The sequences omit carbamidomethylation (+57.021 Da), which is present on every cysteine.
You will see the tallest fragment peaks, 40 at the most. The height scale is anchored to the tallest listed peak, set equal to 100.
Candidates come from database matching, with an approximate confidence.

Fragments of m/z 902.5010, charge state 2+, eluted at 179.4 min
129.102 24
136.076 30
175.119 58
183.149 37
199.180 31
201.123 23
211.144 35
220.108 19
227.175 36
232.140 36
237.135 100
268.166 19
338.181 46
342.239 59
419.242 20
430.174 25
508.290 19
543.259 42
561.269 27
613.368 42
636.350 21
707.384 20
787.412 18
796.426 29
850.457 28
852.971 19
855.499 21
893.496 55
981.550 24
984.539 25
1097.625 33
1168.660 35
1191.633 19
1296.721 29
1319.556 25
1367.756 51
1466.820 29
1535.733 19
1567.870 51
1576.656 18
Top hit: VHTVAQALELEPLLDR (confident)
PTMs: none
Monoisotopic mass: 1802.9890 Da
Matched intensity: 66%
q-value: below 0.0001
Measured neutral mass: 1802.987 Da
Order taken from the database: L10-E11, P12-D15
Assigned peaks:
237.135,b2
175.119,y1
893.496,prec-H2O++
1367.756,y12
1567.870,y14
338.181,b3
613.368,y5
183.149,int PL-CO
227.175,int LL
211.144,int PL
1168.660,y10
1097.625,y9
199.180,int LL-CO
1466.820,y13
1296.721,y11
984.539,y8
201.123,int TV
636.350,b6
855.499,y7
419.242,b4-H2O
707.384,b7
508.290,b5
852.971,y15++
1191.633,b11

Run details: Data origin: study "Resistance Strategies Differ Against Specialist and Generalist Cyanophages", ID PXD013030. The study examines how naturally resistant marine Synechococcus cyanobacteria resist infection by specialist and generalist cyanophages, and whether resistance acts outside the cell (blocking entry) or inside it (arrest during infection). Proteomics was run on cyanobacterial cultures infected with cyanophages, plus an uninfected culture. Digestion: trypsin. Spectra from Q Exactive, fragmentation method HCD.